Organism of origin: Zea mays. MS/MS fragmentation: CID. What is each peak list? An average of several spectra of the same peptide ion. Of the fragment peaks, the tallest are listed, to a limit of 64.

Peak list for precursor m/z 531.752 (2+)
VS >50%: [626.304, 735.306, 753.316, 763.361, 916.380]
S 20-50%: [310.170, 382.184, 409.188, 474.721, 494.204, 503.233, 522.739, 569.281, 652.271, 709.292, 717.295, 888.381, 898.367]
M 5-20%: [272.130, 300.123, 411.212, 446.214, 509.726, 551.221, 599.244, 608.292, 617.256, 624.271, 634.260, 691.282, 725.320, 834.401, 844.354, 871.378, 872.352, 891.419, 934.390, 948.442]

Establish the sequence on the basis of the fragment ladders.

The precursor is at m/z 531.752, its charge is 2+, and its neutral mass is 1061.489 Da.

Starting from water plus a proton (19.018), the y series reads from the C-terminus:
y2 310.170: +291.152 = tentatively K + Y, order unknown
y3 411.212: +101.042 = T
y5 569.281: +158.069 = tentatively A + S, or G + T, order unknown
y6 626.304: +57.023 = G
y7 763.361: +137.057 = H
y8 834.401: +71.040 = A
y9 891.419: +57.018 = G
y10 948.442: +57.023 = G
End of the y ladder to MH+: 114.05 = possibly N, or G + G

b series, N-terminal end first, starting from the mass of a proton (1.007):
b(n) 300.123: +299.116 = an unassigned stretch
b(n) 494.204: +194.081 = tentatively G + H, order unknown
b(n) 551.221: +57.017 = G
b(n) 652.271: +101.050 = T
b(n) 753.316: +101.045 = T
b(n) 916.380: +163.064 = Y
From the last b ion up to MH+ less water: 128.11 = K

What the steps support is {114.05}GGAHGGTTYK; they leave the rest open.

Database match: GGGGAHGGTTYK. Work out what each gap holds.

The gap of 114.05 is GG, calculated 114.043.
Peptide mass: 1061.489 Da (calculated).

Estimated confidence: 0.99
Marked peaks:
310.17  y2
411.21  y3
569.28  y5
626.30  y6
763.36  y7
382.18  y7++
834.40  y8
891.42  y9
446.21  y9++
948.44  y10
474.72  y10++
503.23  y11++
300.12  b5
494.20  b7
551.22  b8
652.27  b9
753.32  b10
916.38  b11
608.29  y6-H2O
409.19  y8-NH3++
634.26  b9-H2O
735.31  b10-H2O
898.37  b11-H2O
272.13  a5
624.27  a9
725.32  a10
888.38  a11
522.74  prec-H2O++